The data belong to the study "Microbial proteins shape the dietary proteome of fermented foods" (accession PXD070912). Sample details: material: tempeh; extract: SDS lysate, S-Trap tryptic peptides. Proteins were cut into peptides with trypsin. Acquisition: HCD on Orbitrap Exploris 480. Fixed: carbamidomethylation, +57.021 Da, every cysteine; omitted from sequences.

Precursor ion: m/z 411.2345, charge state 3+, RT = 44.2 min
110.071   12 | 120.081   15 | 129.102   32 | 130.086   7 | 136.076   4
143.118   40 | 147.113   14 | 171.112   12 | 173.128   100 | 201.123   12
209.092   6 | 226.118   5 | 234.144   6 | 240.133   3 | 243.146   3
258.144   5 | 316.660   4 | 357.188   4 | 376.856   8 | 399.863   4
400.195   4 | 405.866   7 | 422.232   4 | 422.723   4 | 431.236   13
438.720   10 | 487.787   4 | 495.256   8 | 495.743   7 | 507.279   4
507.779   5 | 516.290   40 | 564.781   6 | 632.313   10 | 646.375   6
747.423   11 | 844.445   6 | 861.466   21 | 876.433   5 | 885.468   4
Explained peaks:
147.113: y(1)
646.375: y(5)
747.423: y(6)
861.466: y(7)
431.236: y(7)^2
516.290: y(9)^2
201.123: b(2)
258.144: b(3)
422.232: b(8)^2
129.102: y(1)-H2O
130.086: y(1)-NH3
844.445: y(7)-NH3
422.723: y(7)-NH3^2
507.279: y(9)-H2O^2
507.779: y(9)-NH3^2
240.133: b(3)-H2O
173.128: a(2)
143.118: internal-LG-CO
171.112: internal-LG
Match: SLGLNTEKIEK [high, 99%]
Mods: none
Chemical formula: C53H94N14O19
Precursor mass error: -0.2 ppm
Stretches of unproven order: S1-L2, E7-K8, I9-E10
Probably co-isolated: NKNPFHFNSK, charge 3, m/z 411.54; its peaks: y(2) 234.144, b(2) 243.146, b(3) 357.188, y(4) 495.256, y(5) 632.313, y(7) 876.433